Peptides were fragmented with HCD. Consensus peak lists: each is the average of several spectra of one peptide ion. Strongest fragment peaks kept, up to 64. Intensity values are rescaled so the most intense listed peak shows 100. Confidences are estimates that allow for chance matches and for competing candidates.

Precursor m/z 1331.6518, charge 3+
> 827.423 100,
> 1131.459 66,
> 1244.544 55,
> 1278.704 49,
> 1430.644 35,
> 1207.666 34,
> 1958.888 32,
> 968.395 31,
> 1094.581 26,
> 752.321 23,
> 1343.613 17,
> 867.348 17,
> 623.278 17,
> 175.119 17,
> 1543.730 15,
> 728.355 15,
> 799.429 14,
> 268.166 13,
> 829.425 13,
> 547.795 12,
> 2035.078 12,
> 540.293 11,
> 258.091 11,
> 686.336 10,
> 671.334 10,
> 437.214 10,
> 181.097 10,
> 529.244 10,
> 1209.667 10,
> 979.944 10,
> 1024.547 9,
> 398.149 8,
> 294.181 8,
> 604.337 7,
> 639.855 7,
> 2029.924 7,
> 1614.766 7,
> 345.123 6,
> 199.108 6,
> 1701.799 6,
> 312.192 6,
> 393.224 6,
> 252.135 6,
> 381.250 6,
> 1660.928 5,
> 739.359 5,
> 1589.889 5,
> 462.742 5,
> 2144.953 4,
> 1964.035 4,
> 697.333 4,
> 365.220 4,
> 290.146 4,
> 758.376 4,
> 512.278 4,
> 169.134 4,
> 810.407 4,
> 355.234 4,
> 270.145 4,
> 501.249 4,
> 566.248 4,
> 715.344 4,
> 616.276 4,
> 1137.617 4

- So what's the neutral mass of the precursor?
  3991.934 Da, i.e. (m/z − 1.00728) × 3.

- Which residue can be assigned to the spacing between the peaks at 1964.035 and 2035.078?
  It works out to 71.043, which fits alanine (A) (residue mass 71.037).

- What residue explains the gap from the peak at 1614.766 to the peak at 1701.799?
  The two peaks differ by 87.033; this matches serine (S), residue mass 87.032.

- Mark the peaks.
    175.119 y1
  181.097 internal PT-H2O
  199.108 internal PT
  252.135 internal APT-H2O
  258.091 internal PC[Carbamidomethyl]
  268.166 internal PVA
  270.145 internal APT
  290.146 y2
  294.181 internal PTI-H2O
  312.192 internal PTI
  345.123 internal PC[Carbamidomethyl]S
  355.234 internal VAIA
  381.250 internal PVAI
  393.224 b4
  437.214 y3
  462.742 b9^2
  512.278 b10^2
  529.244 internal PC[Carbamidomethyl]SAL
  540.293 b5
  547.795 b11^2
  604.337 b12^2
  616.276 internal PC[Carbamidomethyl]SALS
  623.278 y5
  639.855 b13^2
  671.334 b6
  728.355 b7
  752.321 y6
  799.429 a8
  827.423 b8
  867.348 y7
  968.395 y8
  979.944 y17^2
  1094.581 b11
  1131.459 y9
  1207.666 b12
  1244.544 y10
  1278.704 b13
  1343.613 y11
  1430.644 y12
  1543.730 y13
  1589.889 b16
  1614.766 y14
  1660.928 b17
  1701.799 y15
  1958.888 y17
  1964.035 b20
  2029.924 y18
  2035.078 b21
  2144.953 y19

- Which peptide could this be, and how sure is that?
  ALAHFMGVPVAIAPTIASTDAPC[Carbamidomethyl]SALSVIYTDEGEFDR (99%)

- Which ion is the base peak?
  Ion b8 is the peak at m/z 827.423: the first 8 residues (ALAHFMGV), charge 1+.